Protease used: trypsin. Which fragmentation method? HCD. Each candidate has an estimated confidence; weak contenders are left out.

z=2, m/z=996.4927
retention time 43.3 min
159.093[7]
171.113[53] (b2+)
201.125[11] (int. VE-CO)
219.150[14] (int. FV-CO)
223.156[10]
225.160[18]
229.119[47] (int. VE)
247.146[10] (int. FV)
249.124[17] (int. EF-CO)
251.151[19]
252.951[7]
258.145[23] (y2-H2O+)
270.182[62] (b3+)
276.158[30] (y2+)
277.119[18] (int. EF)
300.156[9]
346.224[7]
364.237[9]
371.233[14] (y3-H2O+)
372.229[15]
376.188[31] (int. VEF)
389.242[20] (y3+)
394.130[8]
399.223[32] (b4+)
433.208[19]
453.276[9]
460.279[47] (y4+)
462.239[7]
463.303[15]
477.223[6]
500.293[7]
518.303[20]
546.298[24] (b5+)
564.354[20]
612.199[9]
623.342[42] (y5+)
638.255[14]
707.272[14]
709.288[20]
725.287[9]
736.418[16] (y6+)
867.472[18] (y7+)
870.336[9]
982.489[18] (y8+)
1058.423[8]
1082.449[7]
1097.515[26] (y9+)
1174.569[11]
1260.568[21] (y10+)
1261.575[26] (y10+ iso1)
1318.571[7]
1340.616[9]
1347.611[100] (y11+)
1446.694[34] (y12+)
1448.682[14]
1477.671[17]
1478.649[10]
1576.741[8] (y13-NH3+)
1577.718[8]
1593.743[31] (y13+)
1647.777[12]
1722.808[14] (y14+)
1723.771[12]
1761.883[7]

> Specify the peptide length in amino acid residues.
Number of residues: 17.

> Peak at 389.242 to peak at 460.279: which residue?
It works out to 71.037, which fits alanine (A) (residue mass 71.037).

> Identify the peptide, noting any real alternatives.
* GIVEFVSYDDMLYAIEK, 99%

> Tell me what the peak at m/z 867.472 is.
m/z 867.472 = y7+; the last 7 residues (MLYAIEK), charge 1+.

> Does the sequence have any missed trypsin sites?
It has none.

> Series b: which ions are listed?
b2, b3, b4 and b5.

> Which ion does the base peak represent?
m/z 1347.611 corresponds to y11+, i.e. the last 11 residues (SYDDMLYAIEK), charge 1+.